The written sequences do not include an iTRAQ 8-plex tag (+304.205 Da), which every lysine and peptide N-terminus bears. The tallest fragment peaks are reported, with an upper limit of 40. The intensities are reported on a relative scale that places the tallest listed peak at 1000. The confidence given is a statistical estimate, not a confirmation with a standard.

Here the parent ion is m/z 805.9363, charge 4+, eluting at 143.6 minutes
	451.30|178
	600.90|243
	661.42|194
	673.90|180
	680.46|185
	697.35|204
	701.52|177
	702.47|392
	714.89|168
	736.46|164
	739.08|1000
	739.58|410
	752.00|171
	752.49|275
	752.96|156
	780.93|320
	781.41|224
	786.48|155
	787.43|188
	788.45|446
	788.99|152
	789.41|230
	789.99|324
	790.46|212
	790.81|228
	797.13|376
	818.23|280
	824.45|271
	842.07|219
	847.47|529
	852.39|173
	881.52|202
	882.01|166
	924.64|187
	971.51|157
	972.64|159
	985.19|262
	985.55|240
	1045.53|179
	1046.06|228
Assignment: no confident match

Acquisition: The sample was sourced from Rattus norvegicus. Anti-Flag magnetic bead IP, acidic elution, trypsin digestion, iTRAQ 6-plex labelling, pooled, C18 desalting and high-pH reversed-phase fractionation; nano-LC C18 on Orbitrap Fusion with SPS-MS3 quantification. Experimental condition: strain: Sprague Dawley; material: primary neonatal cardiomyocytes; treatment: anti-Flag immunoprecipitation; medium: DMEM/F12 with 10% fetal bovine serum; mixed conditions: 3 Flag-MEF2A transfected and 3 non-transfected control IPs. The sample was digested using trypsin. Which instrument and fragmentation? Orbitrap Fusion and CID. The fragment scans are low resolution (about ±0.5 m/z).